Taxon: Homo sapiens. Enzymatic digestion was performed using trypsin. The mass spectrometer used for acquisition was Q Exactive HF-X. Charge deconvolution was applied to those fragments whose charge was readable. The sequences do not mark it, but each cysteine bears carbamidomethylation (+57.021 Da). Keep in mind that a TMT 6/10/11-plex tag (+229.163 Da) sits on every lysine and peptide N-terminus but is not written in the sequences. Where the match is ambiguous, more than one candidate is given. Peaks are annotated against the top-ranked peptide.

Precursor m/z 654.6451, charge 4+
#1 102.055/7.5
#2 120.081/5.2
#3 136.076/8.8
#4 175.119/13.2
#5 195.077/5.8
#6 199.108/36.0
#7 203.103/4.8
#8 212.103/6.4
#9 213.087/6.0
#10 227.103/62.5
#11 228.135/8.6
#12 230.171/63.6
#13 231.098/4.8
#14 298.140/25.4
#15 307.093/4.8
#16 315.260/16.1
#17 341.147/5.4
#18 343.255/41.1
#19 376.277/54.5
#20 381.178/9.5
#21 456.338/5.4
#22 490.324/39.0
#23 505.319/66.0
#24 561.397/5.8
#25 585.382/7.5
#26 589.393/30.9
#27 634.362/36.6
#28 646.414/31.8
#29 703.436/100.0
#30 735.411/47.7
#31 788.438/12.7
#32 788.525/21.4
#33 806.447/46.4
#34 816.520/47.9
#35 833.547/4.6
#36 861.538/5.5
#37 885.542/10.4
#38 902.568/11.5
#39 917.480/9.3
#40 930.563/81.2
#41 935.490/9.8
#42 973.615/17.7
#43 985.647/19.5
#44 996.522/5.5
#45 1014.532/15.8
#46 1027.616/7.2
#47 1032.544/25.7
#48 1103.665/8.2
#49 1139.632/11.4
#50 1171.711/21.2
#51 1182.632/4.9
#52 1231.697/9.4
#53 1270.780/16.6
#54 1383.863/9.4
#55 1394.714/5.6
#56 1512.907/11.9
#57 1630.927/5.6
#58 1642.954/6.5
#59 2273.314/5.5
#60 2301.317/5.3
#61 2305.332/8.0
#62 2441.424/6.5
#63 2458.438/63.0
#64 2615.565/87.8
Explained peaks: y1 (175.12); y5 (861.54); y7 (1103.67); y12 (1630.93); y16 (2273.31); b1 (343.26); b2 (456.34); b5 (985.65); b7 (1171.71); b8 (1270.78); b9 (1383.86); b10 (1512.91); a1 (315.26); parent (2615.57); Imm-E (102.06); tag ion (230.17)
Peptide candidates:
1. LIKGDGEVLEEIVTKER - 0.90
Formula: C108[13C]12H206N25[15N]3O35
Calculated mass: 2614.5514 Da
Matched intensity: 24%
Protein match: ADP-ribosylation factor-like protein 6-interacting protein 4 (ARL6IP4, Q66PJ3)
Position in protein: 197-213
Protein's organism: Homo sapiens
Neutral mass: 2614.551 Da
Order taken from the database: K3-D5, G6-E7, E11-I12, V13-E16